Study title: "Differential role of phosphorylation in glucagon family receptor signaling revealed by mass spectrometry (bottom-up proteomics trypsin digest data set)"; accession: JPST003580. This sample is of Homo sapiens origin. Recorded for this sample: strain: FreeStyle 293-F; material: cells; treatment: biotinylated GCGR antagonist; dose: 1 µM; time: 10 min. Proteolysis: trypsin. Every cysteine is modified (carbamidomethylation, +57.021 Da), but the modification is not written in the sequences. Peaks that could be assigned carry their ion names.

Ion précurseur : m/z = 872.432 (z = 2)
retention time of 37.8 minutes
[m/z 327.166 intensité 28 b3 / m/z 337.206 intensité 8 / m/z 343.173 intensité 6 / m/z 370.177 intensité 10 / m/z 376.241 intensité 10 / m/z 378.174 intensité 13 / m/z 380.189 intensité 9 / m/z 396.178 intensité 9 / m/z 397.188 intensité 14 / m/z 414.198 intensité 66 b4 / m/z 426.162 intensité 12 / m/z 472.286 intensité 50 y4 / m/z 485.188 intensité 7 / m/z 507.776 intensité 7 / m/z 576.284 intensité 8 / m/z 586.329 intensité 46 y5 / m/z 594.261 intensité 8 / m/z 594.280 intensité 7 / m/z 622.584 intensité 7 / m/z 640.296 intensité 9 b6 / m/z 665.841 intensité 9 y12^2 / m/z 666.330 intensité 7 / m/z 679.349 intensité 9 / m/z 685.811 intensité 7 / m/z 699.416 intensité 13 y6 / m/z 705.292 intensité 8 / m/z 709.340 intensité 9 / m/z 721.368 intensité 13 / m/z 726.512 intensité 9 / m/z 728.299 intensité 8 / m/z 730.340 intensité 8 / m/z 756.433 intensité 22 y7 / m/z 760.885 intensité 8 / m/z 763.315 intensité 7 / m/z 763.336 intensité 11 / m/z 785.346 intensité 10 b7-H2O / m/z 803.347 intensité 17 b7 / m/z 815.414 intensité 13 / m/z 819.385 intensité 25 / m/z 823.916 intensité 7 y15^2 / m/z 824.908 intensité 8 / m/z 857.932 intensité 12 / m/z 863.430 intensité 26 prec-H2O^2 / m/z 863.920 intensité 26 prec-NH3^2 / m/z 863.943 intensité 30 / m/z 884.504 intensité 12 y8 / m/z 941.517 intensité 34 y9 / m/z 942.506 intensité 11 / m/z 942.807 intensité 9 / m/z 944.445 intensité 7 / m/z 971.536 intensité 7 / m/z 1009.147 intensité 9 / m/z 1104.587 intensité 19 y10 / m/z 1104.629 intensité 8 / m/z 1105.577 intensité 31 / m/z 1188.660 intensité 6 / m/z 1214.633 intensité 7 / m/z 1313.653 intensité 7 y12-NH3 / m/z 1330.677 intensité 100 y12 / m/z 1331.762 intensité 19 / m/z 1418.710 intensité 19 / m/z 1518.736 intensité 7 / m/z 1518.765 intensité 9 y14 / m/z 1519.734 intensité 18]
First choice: PQTSPEYGQGINPISR, probability 0.99
Mods: none | Intensity explained: 51% | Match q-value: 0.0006 | Species: Homo sapiens | Measured neutral mass: 1742.849 Da | Order not shown by the fragments: P5-E6, P13-R16